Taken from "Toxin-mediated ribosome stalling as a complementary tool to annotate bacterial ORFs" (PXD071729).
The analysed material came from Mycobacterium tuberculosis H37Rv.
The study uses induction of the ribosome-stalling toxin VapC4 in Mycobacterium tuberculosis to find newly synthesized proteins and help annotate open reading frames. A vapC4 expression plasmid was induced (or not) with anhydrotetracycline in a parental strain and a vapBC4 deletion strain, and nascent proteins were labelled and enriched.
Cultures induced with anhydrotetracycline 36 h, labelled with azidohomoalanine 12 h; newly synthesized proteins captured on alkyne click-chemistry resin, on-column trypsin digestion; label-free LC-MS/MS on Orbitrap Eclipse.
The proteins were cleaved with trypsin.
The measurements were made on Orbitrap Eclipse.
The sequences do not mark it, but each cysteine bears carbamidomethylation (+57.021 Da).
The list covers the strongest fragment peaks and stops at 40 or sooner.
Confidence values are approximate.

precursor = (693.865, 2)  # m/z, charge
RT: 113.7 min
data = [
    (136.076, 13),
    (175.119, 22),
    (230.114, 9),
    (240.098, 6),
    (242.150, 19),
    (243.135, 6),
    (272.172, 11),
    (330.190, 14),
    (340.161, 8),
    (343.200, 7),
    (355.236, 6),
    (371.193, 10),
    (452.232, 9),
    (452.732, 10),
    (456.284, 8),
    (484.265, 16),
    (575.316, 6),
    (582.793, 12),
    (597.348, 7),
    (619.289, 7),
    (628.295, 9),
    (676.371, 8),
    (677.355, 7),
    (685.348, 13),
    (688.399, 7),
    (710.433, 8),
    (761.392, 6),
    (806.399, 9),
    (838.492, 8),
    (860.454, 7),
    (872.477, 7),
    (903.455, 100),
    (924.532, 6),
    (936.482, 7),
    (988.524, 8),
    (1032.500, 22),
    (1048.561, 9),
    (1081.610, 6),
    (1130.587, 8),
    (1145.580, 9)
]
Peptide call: AGILEPSETSQVR
Probability correct: 90%
PTMs: none; Chemical formula: C58H99N17O22; Matched intensity: 48%; Bonds covered: 5 of 12; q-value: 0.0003; Taxon: Mycobacterium tuberculosis; Neutral mass: 1385.715 Da; Order not fixed by the main ion series: A1-I3, S7-V12
Matched peaks:
y1	175.119
b3	242.150
internal LE	243.135
b4	355.236
y8²⁺	452.232
y8²⁺ isotope	452.732
p-NH3²⁺	685.348
y7	806.399
y8	903.455
y9	1032.500
y10	1145.580